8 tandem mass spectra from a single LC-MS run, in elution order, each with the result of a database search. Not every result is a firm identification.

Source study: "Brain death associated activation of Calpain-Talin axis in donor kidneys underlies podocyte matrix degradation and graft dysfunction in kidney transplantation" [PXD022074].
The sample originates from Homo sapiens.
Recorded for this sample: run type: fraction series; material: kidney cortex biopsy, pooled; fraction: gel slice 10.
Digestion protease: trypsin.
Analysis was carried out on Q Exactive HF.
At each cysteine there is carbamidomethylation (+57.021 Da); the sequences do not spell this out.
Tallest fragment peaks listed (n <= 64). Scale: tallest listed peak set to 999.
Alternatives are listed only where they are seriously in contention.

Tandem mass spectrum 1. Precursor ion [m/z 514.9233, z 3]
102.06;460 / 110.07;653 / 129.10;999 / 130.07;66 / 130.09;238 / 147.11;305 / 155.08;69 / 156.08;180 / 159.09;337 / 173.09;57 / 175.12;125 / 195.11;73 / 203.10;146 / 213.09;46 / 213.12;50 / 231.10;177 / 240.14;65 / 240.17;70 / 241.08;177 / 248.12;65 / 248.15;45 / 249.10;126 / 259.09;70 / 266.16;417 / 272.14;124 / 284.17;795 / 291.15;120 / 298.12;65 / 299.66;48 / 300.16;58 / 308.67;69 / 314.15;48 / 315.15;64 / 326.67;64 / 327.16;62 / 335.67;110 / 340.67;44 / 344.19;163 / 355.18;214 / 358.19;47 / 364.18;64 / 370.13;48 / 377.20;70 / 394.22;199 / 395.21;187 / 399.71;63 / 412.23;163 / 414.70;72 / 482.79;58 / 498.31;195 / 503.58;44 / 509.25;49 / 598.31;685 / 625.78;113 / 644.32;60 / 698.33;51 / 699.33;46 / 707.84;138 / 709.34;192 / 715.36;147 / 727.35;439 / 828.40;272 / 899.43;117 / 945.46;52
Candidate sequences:
1) KKEEEATEWQHK	99%
Explained intensity: 80%
Bonds covered: 9 of 11
Neutral mass: 1541.748 Da
Fragment ions: 102.06 -> immonium E | 110.07 -> immonium H | 129.10 -> b2++ | 130.09 -> y1-NH3 | 147.11 -> y1 | 155.08 -> internal AT-H2O | 159.09 -> immonium W | 173.09 -> internal AT | 203.10 -> internal TE-CO | 213.09 -> internal TE-H2O | 231.10 -> internal TE | 240.17 -> b2-NH3 | 241.08 -> internal EE-H2O | 259.09 -> internal EE | 266.16 -> y2-H2O | 284.17 -> y2 | 291.15 -> y4-NH3++ | 299.66 -> y4++ | 314.15 -> b5-NH3++ | 315.15 -> internal WQ | 355.18 -> y5-H2O++ | 358.19 -> b6++ | 364.18 -> y5++ | 394.22 -> y3-H2O | 395.21 -> y3-NH3 | 399.71 -> b7-H2O++ | 412.23 -> y3 | 414.70 -> y6++ | 509.25 -> prec-NH3+++ | 598.31 -> y4 | 644.32 -> b5 | 698.33 -> b6-NH3 | 699.33 -> y11-NH3++ | 707.84 -> y11++ | 709.34 -> y5-H2O | 715.36 -> b6 | 727.35 -> y5 | 828.40 -> y6 | 899.43 -> y7 | 945.46 -> b8

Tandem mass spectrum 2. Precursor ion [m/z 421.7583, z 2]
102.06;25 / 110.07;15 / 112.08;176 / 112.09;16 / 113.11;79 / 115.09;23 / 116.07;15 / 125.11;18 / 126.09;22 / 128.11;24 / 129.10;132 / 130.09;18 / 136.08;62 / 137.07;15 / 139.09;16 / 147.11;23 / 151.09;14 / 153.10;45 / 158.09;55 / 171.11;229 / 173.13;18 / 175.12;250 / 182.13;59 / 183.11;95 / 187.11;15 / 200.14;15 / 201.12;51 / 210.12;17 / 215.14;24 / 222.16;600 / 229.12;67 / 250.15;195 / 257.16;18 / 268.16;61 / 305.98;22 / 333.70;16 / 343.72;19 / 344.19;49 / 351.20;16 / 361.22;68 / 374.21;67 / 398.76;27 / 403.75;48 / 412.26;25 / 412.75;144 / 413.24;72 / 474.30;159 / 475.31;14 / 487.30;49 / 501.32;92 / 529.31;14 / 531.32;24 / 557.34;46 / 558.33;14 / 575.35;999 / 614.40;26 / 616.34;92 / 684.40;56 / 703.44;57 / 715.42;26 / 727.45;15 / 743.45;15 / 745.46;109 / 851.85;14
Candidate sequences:
1) [Acetyl]-PKTISVR	95%
Explained intensity: 53%
Bonds covered: 5 of 6
Neutral mass: 841.502 Da
Fragment ions: 112.08 -> a1 | 112.09 -> immonium R-NH3 | 158.09 -> y1-NH3 | 173.13 -> internal IS-CO | 175.12 -> y1 | 183.11 -> internal IS-H2O | 187.11 -> internal SV | 201.12 -> internal IS | 215.14 -> internal TI | 250.15 -> b2-H2O | 257.16 -> y2-NH3 | 268.16 -> b2 | 343.72 -> y6-NH3++ | 344.19 -> y3-NH3 | 351.20 -> b3-H2O | 361.22 -> y3 | 412.75 -> prec-H2O++ | 413.24 -> prec-NH3++ | 474.30 -> y4 | 557.34 -> y5-H2O | 558.33 -> y5-NH3 | 575.35 -> y5 | 703.44 -> y6

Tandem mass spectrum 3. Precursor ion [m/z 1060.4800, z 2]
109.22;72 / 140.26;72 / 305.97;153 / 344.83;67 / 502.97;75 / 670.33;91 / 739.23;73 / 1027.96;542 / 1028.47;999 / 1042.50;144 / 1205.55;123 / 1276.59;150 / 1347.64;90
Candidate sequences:
1) MQEQQQAAYCVIQTEHR	90%
Explained intensity: 18%
Bonds covered: 4 of 16
Neutral mass: 2118.945 Da
Fragment ions: 670.33 -> y5 | 1042.50 -> y8 | 1276.59 -> y10 | 1347.64 -> y11

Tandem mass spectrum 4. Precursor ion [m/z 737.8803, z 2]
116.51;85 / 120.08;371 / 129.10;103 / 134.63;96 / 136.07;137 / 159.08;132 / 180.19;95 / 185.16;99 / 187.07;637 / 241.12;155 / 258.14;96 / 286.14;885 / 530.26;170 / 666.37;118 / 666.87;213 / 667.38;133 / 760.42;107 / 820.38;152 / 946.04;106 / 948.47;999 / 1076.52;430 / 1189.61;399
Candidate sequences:
1) DAVLQGMFYFRK	90%
Explained intensity: 78%
Bonds covered: 5 of 11
Neutral mass: 1473.746 Da
Fragment ions: 120.08 -> immonium F | 129.10 -> y1-H2O | 136.07 -> immonium Y | 159.08 -> a2 | 187.07 -> b2 | 258.14 -> a3 | 286.14 -> b3 | 530.26 -> y8-NH3++ | 760.42 -> y5 | 948.47 -> y7 | 1076.52 -> y8 | 1189.61 -> y9

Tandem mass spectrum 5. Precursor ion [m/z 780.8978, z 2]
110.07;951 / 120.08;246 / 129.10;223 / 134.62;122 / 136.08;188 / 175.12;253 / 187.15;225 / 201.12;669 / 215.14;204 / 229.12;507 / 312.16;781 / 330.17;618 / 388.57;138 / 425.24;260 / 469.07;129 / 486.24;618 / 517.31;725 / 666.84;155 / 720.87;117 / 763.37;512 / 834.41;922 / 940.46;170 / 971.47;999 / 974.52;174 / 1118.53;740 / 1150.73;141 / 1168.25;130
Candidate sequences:
1) DITLFHAMDTLQR	99%
Explained intensity: 86%
Bonds covered: 8 of 12
Neutral mass: 1559.781 Da
Fragment ions: 110.07 -> immonium H | 120.08 -> immonium F | 175.12 -> y1 | 187.15 -> internal IT-CO | 201.12 -> a2 | 215.14 -> internal IT | 229.12 -> b2 | 312.16 -> b3-H2O | 330.17 -> b3 | 425.24 -> b4-H2O | 486.24 -> y8++ | 517.31 -> y4 | 666.84 -> y11++ | 763.37 -> y6 | 834.41 -> y7 | 971.47 -> y8 | 1118.53 -> y9

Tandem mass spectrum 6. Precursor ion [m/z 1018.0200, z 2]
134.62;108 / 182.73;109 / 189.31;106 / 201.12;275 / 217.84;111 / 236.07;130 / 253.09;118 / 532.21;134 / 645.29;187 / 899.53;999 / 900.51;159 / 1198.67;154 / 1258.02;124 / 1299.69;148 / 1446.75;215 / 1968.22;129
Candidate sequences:
1) DISSDAFTALDPLGDKEIK	60%
2) something unlisted	40%
Neutral mass: 2034.025 Da
Fragment ions: 201.12 -> a2 | 899.53 -> y8 | 1198.67 -> y11 | 1299.69 -> y12

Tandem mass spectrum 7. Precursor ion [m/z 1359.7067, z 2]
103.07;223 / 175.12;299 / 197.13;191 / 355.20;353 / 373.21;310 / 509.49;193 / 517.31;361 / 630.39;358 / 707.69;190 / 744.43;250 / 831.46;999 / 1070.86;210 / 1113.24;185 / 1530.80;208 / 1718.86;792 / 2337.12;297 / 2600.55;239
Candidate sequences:
1) GTITIQDTGIGMTQEELVSNLGTIAR	90%
Explained intensity: 69%
Bonds covered: 8 of 25
Neutral mass: 2717.399 Da
Fragment ions: 175.12 -> y1 | 355.20 -> b4-H2O | 373.21 -> b4 | 517.31 -> y5 | 630.39 -> y6 | 744.43 -> y7 | 831.46 -> y8 | 1530.80 -> y14 | 1718.86 -> y16

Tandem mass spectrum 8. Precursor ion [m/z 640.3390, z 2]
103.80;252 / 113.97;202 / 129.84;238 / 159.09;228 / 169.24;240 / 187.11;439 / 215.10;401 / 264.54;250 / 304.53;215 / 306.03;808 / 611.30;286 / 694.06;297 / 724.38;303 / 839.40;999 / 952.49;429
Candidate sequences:
1) DVIIDLLCYR	99%
Explained intensity: 51%
Bonds covered: 5 of 9
Neutral mass: 1278.663 Da
Fragment ions: 187.11 -> a2 | 215.10 -> b2 | 611.30 -> y4 | 724.38 -> y5 | 839.40 -> y6 | 952.49 -> y7